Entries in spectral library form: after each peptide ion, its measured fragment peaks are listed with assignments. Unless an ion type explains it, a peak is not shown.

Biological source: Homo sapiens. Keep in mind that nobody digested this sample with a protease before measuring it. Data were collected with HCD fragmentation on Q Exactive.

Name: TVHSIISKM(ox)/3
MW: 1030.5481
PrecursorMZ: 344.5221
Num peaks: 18
110.071 76 immonium H
166.053 40 y1
173.128 45 a2
201.123 12 b2
294.148 26 y2
317.180 12 y3-CH4SO
320.173 15 b3-H2O
338.182 30 b3
381.180 100 y3
407.202 32 b4-H2O
416.222 22 y7++
425.214 29 b4
456.750 10 y8-H2O++
465.755 12 y8++
494.262 35 y4
520.287 41 b5-H2O
538.299 12 b5
694.380 20 y6
Match probability: 0.99